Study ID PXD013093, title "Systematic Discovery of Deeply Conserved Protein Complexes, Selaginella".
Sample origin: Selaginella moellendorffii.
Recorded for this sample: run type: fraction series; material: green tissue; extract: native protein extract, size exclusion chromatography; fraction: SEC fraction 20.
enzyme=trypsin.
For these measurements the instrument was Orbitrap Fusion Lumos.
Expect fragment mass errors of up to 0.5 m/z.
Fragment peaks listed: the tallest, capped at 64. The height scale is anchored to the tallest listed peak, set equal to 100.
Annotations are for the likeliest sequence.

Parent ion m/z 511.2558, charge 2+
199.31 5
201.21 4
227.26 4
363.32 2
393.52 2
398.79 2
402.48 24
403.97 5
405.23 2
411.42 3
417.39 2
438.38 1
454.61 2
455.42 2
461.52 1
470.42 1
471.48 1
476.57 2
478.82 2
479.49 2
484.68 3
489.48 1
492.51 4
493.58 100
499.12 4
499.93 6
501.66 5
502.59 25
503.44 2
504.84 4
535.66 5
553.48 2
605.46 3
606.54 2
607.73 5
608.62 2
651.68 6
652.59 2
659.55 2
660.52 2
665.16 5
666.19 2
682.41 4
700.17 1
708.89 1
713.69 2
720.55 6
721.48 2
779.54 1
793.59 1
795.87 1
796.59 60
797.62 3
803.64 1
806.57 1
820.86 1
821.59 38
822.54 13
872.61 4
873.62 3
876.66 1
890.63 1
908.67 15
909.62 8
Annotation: 201.21 -> b2, 363.32 -> y3, 402.48 -> y7-H2O^2, 411.42 -> y7^2, 492.51 -> y4, 502.59 -> parent-H2O^2, 605.46 -> y5, 659.55 -> b6, 720.55 -> y6, 721.48 -> y6 13C, 821.59 -> y7, 822.54 -> y7 13C, 908.67 -> y8, 909.62 -> y8 13C
Proposed peptides:
- ISTDLESEK: 0.99
Chemical formula: C42H72N10O19; Monoisotopic mass: 1020.4975 Da; Mass error: -0.5 ppm; Share of listed intensity explained: 35%; Backbone bonds with an ion: 6 of 8; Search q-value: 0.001; Neutral mass: 1020.497 Da; Order taken from the database: S7-K9